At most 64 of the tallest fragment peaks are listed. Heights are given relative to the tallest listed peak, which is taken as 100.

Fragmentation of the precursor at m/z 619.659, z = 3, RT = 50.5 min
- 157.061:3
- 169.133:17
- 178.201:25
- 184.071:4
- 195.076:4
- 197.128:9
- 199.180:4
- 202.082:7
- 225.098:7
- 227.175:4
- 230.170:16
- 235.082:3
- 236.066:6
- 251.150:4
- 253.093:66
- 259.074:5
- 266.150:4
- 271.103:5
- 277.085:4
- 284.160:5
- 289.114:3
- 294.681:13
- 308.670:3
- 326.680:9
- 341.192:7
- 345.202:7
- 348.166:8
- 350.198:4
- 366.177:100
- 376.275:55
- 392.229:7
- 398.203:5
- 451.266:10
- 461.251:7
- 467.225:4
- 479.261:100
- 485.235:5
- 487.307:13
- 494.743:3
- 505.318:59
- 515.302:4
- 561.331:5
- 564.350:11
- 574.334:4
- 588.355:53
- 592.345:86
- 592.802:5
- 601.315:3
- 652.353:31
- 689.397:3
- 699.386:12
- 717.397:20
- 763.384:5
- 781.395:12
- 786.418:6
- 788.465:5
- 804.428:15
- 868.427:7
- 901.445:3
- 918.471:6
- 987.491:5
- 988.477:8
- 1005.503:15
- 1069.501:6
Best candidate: DHLLIPVSNSEM(ox)EK(tmt)
Probability: 99%
Mods: oxidation on M12 and a TMT 6/10/11-plex tag on K14
Formula: C77[13C]4H134N19[15N]O27S
Backbone bonds with an ion: 11 of 13
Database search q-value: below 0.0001
What each peak is:
b3 366.177
b4 479.261
b5 592.345
b2 253.093
y2 505.318
y1 376.275
y3-CH4SO 588.355
y3 652.353
y4-CH4SO 717.397
internal PV-CO 169.133
intact tag 230.170
y5-CH4SO 804.428
y7-CH4SO 1005.503
y3-CH4SO 2+ 294.681
y2-H2O 487.307
y4 781.395
a5 564.350
a4 451.266
internal PV 197.128
y3 2+ 326.680
b3-H2O 348.166
internal SN 202.082
b6 2+ 345.202
a2 225.098
y5 868.427
b4-H2O 461.251
y6-CH4SO 918.471
y7 1069.501
internal SNS-H2O 271.103
internal EM(ox)-H2O 259.074
y4-H2O 763.384
internal PVS 284.160
internal PVSN 398.203
b7 788.465
internal PVSNS 485.235
b5-H2O 574.334
internal SN-H2O 184.071
internal PVS-H2O 266.150
internal LL 227.175
internal LL-CO 199.180
internal HL 251.150
internal EM(ox) 277.085
internal SNS 289.114
b2-H2O 235.082
b6 689.397

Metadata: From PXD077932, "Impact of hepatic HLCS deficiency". The specimen is from Mus musculus. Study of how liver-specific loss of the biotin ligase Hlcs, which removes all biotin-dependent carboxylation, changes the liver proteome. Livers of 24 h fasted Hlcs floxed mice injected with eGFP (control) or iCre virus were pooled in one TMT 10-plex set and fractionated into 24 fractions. Recorded for this sample: run type: fraction series; material: liver; genotype: Hlcs floxed; time: 24 h fasted; tmt mix: eGFP-injected control and iCre-injected Hlcs liver knockout; fraction: 22. The digestion used trypsin. Precursors were fragmented using HCD; instrument: Orbitrap Fusion Lumos.